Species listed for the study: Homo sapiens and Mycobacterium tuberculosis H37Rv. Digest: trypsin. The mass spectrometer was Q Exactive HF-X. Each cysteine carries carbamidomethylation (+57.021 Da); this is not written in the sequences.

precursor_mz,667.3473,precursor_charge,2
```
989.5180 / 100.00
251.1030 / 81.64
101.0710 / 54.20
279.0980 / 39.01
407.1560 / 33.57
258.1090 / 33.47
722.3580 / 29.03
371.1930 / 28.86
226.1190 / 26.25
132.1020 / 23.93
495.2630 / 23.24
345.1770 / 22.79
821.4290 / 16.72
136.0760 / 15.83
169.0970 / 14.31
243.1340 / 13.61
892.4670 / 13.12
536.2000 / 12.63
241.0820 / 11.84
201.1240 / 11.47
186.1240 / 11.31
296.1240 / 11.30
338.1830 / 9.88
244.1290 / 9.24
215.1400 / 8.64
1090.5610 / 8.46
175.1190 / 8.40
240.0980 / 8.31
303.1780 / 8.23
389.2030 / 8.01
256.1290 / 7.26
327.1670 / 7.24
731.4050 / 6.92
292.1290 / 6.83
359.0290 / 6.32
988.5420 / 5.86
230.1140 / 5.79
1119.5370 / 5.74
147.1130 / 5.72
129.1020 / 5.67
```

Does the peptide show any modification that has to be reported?
No, none to report.

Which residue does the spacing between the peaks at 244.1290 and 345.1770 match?
The residue matching the gap of 101.0480 is threonine (T), residue mass 101.0477.

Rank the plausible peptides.
GSVTPAVSQFNAR
Confidence: almost certain

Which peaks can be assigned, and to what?
101.0710,immonium Q
175.1190,y1
226.1190,b3-H2O
244.1290,b3
327.1670,b4-H2O
345.1770,b4
495.2630,y9²⁺
722.3580,y6
821.4290,y7
892.4670,y8
989.5180,y9
1090.5610,y10

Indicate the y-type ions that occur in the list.
y1, y6, y7, y8, y9 and y10.